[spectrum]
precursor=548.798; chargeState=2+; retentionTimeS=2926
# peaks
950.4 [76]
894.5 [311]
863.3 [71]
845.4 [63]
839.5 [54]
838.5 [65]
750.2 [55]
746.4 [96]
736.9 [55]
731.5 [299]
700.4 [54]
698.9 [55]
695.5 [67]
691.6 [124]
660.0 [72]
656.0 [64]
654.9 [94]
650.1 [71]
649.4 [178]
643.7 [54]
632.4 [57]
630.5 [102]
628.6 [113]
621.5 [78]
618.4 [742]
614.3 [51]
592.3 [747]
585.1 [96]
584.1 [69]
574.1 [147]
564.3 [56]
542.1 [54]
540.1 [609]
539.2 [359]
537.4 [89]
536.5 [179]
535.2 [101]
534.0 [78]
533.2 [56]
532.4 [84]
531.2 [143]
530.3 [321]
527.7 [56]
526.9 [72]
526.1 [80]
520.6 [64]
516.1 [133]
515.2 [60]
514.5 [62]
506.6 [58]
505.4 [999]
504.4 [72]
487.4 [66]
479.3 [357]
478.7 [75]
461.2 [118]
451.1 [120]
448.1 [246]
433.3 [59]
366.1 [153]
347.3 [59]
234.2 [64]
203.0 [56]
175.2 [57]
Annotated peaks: y2 +SK 234.2, y3 +I 347.3, y5 +GT 505.4, y6 +I 618.4, y7 +L 731.5, y8 +Y 894.5, b2 +SD 203.0, b3 +Y 366.1, b4 +L 479.3, b5 +I 592.3, b6 +G 649.4, b8 +TI 863.3, b9 +S 950.4, y5-H2O 487.4, b4-H2O 461.2, b8-H2O 845.4, a2 175.2, a4 451.1, a5 564.3, y4 or y8^2+ 448.1, precursor-H2O^2+ 540.1
Interpretation: SDYLIGTISK
Certainty: 0.99
Not ruled out: nothing close
PTMs: none
Intensity explained: 58%
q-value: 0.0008
From protein: Dynein heavy chain 5, axonemal (CGI_10010994, K1QHI6)
Location: 2540-2549
Taxon: Magallana gigas
Neutral mass: 1095.581 Da

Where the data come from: Sample origin: Magallana gigas. Experimental condition: material: gill mitochondria. Enzyme used for proteolysis: trypsin. Fragmentation was carried out by CID. Fragments were measured at unit resolution, so match them within 0.5 m/z.